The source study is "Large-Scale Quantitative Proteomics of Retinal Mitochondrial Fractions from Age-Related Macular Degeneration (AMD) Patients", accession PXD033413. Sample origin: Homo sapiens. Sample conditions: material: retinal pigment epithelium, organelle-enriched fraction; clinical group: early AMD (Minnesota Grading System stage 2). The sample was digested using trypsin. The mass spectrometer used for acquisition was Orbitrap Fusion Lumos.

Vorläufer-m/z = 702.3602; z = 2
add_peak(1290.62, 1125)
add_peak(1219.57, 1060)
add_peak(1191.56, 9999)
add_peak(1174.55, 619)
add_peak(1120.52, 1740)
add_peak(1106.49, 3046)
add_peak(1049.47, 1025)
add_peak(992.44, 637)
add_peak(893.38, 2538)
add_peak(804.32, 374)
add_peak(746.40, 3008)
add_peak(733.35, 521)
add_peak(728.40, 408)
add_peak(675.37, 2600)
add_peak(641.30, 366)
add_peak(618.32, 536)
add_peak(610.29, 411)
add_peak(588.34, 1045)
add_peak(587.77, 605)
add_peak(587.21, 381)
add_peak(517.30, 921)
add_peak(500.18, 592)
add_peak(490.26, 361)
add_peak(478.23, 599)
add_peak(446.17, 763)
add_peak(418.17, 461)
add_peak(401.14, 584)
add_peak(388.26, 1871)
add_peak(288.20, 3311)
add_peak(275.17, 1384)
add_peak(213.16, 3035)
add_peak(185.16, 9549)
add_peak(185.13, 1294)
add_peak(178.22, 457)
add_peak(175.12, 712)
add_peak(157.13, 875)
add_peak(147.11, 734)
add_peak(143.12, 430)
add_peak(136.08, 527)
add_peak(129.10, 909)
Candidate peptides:
  LVAD(-18.01)NYASAELGAK (fairly high, 85%)
Modified residues: dehydration on D4 | Calculated mass: 1402.7092 Da | Mass error: -2.4 ppm | Share of listed intensity explained: 67% | Cleavages seen: 10 of 13 | Protein match: Retinol-binding protein 3 (RBP3, P10745) | Location: 947-960 | Precursor neutral mass: 1402.706 Da | Order taken from the database: D4-Y6, G12-A13
Labelled peaks: y12 (1191.56), a2 (185.16), b2 (213.16), y8 (746.40), y7 (675.37), y4 (388.26), y11 (1120.52), y3 (275.17), y13 (1290.62), y6 (588.34), y5 (517.30), y1-H2O (129.10), int AD(-18.01)NY (446.17), y1 (147.11), y12-NH3 2+ (587.77), b5-NH3 (478.23), Y immonium (136.08), y8-H2O (728.40), b6-NH3 (641.30)